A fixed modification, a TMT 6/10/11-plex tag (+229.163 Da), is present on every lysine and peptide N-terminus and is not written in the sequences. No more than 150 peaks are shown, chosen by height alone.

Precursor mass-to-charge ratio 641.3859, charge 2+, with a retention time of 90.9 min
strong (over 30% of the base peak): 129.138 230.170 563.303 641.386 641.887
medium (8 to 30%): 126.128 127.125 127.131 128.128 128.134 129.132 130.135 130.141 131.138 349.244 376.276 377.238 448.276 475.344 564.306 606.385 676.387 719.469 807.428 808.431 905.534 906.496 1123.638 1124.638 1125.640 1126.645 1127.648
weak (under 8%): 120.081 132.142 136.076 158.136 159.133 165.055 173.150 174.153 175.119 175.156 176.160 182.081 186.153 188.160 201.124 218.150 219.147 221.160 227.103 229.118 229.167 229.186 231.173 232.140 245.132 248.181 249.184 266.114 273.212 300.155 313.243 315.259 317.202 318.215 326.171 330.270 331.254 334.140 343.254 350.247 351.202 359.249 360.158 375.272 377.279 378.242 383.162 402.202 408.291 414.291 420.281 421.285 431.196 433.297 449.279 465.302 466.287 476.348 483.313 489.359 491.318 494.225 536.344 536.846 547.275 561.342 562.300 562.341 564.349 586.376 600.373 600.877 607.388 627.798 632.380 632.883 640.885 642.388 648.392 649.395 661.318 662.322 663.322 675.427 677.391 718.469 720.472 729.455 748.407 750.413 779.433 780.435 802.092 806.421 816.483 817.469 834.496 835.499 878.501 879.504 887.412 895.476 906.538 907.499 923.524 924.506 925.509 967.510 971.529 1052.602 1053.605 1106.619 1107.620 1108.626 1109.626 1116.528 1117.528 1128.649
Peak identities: 376.276 = y1; 475.344 = y2; 606.385 = y3; 719.469 = y4; 834.496 = y5; 905.534 = y6; 377.238 = b1; 448.276 = b2; 563.303 = b3; 676.387 = b4; 807.428 = b5; 906.496 = b6; 359.249 = y1-NH3; 816.483 = y5-H2O; 817.469 = y5-NH3; 349.244 = a1; 420.281 = a2; 648.392 = a4; 779.433 = a5; 878.501 = a6; 632.380 = p-H2O++; 641.386 = p++; 201.124 = internal-DL-CO; 229.118 = internal-DL; 245.132 = internal-LM; 300.155 = internal-ADL; 360.158 = internal-DLM; 431.196 = internal-ADLM; 120.081 = imm F; 230.170 = intact tag; 126.128 = reporter ion; 127.125 = reporter ion; 127.131 = reporter ion; 128.128 = reporter ion; 128.134 = reporter ion; 129.132 = reporter ion; 129.138 = reporter ion; 130.135 = reporter ion; 130.141 = reporter ion; 131.138 = reporter ion; 132.142 = reporter ion isotope; 231.173 = intact tag isotope; 350.247 = a1 isotope; 377.279 = y1 isotope; 378.242 = b1 isotope; 421.285 = a2 isotope; 449.279 = b2 isotope; 476.348 = y2 isotope; 564.306 = b3 isotope; 607.388 = y3 isotope; 632.883 = p-H2O++ isotope; 641.887 = p++ isotope; 642.388 = p++ 2nd isotope; 649.395 = a4 isotope; 677.391 = b4 isotope; 720.472 = y4 isotope; 780.435 = a5 isotope; 808.431 = b5 isotope; 835.499 = y5 isotope; 879.504 = a6 isotope; 906.538 = y6 isotope; 907.499 = b6 isotope
Interpretation: FADLMVK
Match confidence: very strong, 99%
Also possible: none close
Modifications: only the fixed ones | Chemical formula: C54[13C]8H102N10[15N]2O14S | Calculated mass: 1280.7568 Da | Explained intensity: 82% | Bonds covered: 6 of 6 | Residues whose order the peaks leave open: none

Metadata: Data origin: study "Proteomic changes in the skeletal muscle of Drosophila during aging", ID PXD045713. Biological source: Drosophila melanogaster. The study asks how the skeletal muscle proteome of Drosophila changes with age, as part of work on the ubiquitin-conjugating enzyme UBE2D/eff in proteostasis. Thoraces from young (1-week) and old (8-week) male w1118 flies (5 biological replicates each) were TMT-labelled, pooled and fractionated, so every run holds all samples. Experimental condition: run type: fraction series; strain: w1118; material: thorax (skeletal muscle), male; mixed conditions: age 1 week and 8 weeks; fraction: 8. Proteins were subjected to digestion with trypsin. Run on Orbitrap Fusion, fragmented with HCD.